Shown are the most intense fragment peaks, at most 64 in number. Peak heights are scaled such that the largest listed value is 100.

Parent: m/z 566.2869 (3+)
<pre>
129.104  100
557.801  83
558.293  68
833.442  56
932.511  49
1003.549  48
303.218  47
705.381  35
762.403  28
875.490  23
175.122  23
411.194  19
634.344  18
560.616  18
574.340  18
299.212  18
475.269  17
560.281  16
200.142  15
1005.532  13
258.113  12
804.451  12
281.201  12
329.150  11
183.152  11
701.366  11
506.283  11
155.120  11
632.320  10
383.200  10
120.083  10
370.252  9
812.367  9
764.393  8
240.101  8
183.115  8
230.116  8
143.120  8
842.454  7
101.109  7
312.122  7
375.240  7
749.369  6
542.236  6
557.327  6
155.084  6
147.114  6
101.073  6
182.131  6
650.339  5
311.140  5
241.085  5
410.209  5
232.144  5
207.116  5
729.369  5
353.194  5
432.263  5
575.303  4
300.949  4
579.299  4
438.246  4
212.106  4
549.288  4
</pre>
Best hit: QASFNAADKSATQTEK (confidence 90%)
Formula: C70H113N21O28
Monoisotopic mass: 1695.8064 Da
Matched intensity: 8%
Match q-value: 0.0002
Neutral mass: 1695.839 Da
Order taken from the database: Q1-A2, S3-F4, N5-K9, S10-E15
Interpreted peaks: 101.073: a1+ | 120.083: immonium F | 147.114: y1+ | 560.281: p-H2O+++ | 560.616: p-H2O+++ isotope | 632.320: y12++ | 749.369: y14++ | 764.393: y7+

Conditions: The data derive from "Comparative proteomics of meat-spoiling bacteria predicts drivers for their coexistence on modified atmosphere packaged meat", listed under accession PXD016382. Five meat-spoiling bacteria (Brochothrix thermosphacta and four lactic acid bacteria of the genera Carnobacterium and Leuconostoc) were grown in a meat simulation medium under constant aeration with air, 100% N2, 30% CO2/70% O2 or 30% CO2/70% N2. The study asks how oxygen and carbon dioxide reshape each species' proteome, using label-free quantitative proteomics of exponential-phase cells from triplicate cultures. Sample details: material: bacterial cells; medium: meat simulation medium; time: exponential growth phase. Protein cleavage by trypsin. Acquired on Q Exactive HF-X with HCD.